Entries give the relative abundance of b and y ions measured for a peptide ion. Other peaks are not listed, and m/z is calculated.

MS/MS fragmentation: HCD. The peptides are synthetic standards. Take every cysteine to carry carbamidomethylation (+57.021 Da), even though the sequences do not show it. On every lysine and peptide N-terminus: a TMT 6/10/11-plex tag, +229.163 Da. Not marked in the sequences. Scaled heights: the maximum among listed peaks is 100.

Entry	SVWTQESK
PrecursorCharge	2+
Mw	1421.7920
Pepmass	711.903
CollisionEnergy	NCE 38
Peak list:
- 317.2022	100 <b1+>
- 376.2757	30 <y1+>
- 416.2707	71 <b2+>
- 463.3078	45 <y2+>
- 592.3503	18 <y3+>
- 602.3500	23 <b3+>
- 720.4089	19 <y4+>
- 821.4566	24 <y5+>
- 831.4562	8 <b5+>
- 960.4988	11 <b6+>
- 1007.5359	22 <y6+>
- 1047.5309	4 <b7+>
- 1106.6044	8 <y7+>

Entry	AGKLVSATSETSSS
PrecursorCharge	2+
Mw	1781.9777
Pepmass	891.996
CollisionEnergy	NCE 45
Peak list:
- 106.0499	12 <y1+>
- 193.0819	41 <y2+>
- 280.1139	3 <y3+>
- 301.2073	48 <b1+>
- 543.3578	100 <b7++>
- 593.8817	72 <b8++>
- 637.3976	41 <b9++>
- 701.9189	23 <b10++>
- 715.4867	66 <b3+>
- 752.4427	2 <b11++>
- 828.5707	39 <b4+>
- 927.6392	23 <b5+>
- 1014.6712	17 <b6+>
- 1085.7083	9 <b7+>
- 1186.7560	3 <b8+>
- 1273.7880	3 <b9+>

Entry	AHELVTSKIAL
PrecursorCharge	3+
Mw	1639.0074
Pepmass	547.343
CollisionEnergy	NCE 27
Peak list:
- 132.1019	2 <y1+>
- 203.1390	6 <y2+>
- 219.6367	1 <b2++>
- 284.1581	29 <b3++>
- 316.2231	6 <y3+>
- 340.7001	100 <b4++>
- 390.2343	70 <b5++>
- 431.2840	3 <y6++>
- 438.2662	8 <b2+>
- 440.7581	26 <b6++>
- 480.8182	1 <y7++>
- 484.2741	6 <b7++>
- 567.3088	17 <b3+>
- 662.9031	24 <b8++>
- 673.4810	7 <y4+>
- 680.3929	19 <b4+>
- 719.4451	5 <b9++>
- 754.9637	2 <b10++>
- 760.5130	17 <y5+>
- 779.4613	9 <b5+>
- 861.5607	35 <y6+>
- 960.6291	9 <y7+>

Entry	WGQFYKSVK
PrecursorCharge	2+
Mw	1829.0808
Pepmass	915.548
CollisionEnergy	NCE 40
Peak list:
- 376.2757	100 <y1+>
- 416.2495	42 <b1+>
- 473.2710	22 <b2+>
- 475.3441	31 <y2+>
- 562.3762	46 <y3+>
- 601.3296	72 <b3+>
- 634.8632	14 <b6++>
- 748.3979	58 <b4+>
- 911.4613	30 <b5+>
- 919.6341	38 <y4+>
- 1082.6974	30 <y5+>
- 1229.7659	19 <y6+>
- 1268.7192	23 <b6+>
- 1414.8458	15 <y8+>
- 1454.8197	12 <b8+>

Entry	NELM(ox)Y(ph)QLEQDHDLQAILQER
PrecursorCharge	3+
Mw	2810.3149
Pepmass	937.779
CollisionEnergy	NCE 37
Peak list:
- 175.1190	100 <y1+>
- 304.1616	21 <y2+>
- 344.2131	37 <b1+>
- 432.2201	42 <y3+>
- 473.2557	83 <b2+>
- 545.3042	78 <y4+>
- 586.3398	84 <b3+>
- 611.8306	59 <y10++>
- 658.3882	51 <y5+>
- 729.4254	85 <y6+>
- 733.3752	82 <b4+>
- 857.4839	91 <y7+>
- 921.3844	26 <b12++>
- 970.5680	100 <y8+>
- 976.4048	19 <b5+>
- 1085.5950	96 <y9+>
- 1104.4634	30 <b6+>
- 1222.6538	45 <y10+>
- 1337.6808	27 <y11+>
- 1346.5901	16 <b8+>
- 1465.7394	17 <y12+>

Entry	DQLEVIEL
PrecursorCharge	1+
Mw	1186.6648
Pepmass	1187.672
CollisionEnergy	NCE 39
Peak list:
- 345.1971	74 <b1+>
- 473.2557	84 <b2+>
- 586.3398	44 <b3+>
- 715.3824	100 <b4+>
- 814.4508	19 <b5+>
- 927.5349	3 <b6+>
- 1056.5775	1 <b7+>

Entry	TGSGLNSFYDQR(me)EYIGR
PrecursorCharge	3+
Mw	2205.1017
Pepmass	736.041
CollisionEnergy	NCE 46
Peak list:
- 175.1190	72 <y1+>
- 232.1404	40 <y2+>
- 331.2179	22 <b1+>
- 345.2245	23 <y3+>
- 388.2393	16 <b2+>
- 404.2272	1 <y6++>
- 468.2565	41 <y7++>
- 475.2714	32 <b3+>
- 508.2878	43 <y4+>
- 532.2928	100 <b4+>
- 637.3304	29 <y5+>
- 645.3769	40 <b5+>
- 724.3519	2 <y11++>
- 759.4199	27 <b6+>
- 846.4518	12 <b7+>
- 993.5203	3 <b8+>
- 1271.6106	2 <b10+>